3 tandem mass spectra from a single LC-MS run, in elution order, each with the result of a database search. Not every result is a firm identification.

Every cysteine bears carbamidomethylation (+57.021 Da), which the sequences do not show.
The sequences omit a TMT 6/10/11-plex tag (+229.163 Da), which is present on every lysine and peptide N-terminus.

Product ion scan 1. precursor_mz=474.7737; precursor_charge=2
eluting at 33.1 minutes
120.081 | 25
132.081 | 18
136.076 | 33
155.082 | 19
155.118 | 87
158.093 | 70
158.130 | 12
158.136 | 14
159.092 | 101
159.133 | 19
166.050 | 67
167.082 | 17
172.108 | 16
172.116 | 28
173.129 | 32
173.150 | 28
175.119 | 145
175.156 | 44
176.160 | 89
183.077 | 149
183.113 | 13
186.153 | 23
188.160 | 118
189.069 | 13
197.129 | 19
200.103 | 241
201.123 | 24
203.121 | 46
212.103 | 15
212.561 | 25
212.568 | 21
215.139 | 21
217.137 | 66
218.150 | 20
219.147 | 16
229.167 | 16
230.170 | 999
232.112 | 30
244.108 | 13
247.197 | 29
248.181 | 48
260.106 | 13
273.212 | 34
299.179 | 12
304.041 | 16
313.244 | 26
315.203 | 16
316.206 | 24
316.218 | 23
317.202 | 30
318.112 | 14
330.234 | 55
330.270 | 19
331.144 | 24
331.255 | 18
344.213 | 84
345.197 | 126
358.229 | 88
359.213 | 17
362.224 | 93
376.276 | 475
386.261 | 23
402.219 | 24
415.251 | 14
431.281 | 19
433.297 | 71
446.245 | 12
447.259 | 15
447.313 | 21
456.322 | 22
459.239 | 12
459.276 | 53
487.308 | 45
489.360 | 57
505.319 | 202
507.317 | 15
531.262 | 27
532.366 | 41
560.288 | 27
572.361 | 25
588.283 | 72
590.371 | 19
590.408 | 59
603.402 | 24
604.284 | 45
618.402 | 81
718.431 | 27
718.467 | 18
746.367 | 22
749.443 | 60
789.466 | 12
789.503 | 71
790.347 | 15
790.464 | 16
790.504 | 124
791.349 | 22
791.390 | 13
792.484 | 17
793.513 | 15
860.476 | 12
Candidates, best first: unassigned

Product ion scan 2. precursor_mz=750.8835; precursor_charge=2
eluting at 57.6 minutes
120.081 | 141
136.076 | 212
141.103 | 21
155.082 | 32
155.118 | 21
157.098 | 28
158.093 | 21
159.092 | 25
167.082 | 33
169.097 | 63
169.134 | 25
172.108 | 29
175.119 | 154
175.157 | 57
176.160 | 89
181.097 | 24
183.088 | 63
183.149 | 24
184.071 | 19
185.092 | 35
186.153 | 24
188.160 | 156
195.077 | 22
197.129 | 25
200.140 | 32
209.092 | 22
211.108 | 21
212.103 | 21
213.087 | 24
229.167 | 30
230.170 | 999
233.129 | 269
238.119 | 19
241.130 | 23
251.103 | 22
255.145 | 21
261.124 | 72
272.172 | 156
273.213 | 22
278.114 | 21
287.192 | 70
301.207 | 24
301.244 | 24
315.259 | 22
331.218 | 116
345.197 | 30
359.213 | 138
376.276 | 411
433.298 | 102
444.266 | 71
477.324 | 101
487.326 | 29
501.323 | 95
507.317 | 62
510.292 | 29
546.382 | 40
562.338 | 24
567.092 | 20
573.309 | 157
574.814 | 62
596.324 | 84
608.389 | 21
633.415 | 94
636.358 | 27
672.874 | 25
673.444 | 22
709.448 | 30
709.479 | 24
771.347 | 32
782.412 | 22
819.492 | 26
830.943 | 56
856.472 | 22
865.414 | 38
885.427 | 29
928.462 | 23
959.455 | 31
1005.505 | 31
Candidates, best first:
* EVDYEEMK | tentative, 50%
Assignments: 230.170 = intact tag | 376.276 = y1 | 136.076 = immonium Y | 573.309 = b3 | 359.213 = b1 | 331.218 = a1 | 507.317 = y2 | 865.414 = b5 | 636.358 = y3 | 928.462 = y5

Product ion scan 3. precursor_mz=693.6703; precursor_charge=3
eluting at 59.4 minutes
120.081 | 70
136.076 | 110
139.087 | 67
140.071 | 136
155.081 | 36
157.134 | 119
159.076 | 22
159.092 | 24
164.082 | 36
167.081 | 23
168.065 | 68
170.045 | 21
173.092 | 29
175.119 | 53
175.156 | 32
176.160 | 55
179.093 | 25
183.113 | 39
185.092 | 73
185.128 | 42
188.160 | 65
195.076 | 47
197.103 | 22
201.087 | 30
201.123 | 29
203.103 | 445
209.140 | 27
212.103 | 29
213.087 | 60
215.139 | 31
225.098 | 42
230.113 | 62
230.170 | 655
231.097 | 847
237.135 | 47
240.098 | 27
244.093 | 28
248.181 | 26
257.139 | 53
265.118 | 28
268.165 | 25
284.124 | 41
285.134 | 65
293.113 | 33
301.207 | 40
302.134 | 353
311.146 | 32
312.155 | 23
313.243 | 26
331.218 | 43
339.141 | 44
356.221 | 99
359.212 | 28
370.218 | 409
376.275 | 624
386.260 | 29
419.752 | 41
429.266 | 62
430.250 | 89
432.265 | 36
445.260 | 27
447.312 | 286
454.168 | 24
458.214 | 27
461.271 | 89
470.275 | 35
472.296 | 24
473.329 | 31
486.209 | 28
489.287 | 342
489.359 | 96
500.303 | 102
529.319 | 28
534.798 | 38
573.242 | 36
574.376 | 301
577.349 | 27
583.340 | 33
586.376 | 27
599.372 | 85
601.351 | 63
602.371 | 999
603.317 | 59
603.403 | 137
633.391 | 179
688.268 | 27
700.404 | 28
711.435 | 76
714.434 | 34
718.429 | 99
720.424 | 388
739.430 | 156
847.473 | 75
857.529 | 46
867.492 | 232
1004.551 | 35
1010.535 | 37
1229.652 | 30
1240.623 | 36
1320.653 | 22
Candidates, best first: none found
Some peaks fit a peptide that may have been co-isolated: TTGLHVTEYEDNLK/3 at m/z 693.38, with 376.275 = y1 | 432.265 = b2 | 489.287 = b3 | 489.359 = y2 | 602.371 = b4 | 603.403 = y3 | 718.429 = y4 | 739.430 = b5 | 847.473 = y5 | 1010.535 = y6 | 1240.623 = y8

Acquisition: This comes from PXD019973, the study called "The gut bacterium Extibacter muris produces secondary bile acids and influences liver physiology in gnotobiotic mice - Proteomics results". The biological material was derived from Mus musculus. Conditions of this sample: material: liver. The digesting enzyme was trypsin. The experiment used Q Exactive HF as its mass spectrometer.